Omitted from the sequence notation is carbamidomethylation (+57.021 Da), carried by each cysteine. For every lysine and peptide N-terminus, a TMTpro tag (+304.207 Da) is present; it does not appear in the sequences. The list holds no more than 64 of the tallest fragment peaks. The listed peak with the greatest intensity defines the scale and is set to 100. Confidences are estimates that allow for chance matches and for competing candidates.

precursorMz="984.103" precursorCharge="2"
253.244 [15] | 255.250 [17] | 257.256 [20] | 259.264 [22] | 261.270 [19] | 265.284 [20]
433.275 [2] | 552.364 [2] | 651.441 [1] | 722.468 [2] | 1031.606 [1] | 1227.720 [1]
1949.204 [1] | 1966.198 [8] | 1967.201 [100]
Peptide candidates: {"GAPTTSLVTIAVTK": "strong"}
PTMs: only the fixed ones
Formula: C76[13C]14H157N17[15N]4O26
Intensity explained: 47%
Bonds covered: 5 of 13
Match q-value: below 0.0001
Assigned peaks:
- p, 1967.201
- y4, 722.468
- y2, 552.364
- b2, 433.275
- b10-H2O, 1227.720
- y3, 651.441
- b8, 1031.606

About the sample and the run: The sample is from Cricetulus griseus. Recorded for this sample: run type: fraction series; strain: CHO-K1 GS; material: cells; extract: tryptic peptides, high pH reversed-phase fraction; fraction: fraction 4. The enzyme used for digestion was trypsin. The data come from timsTOF Pro.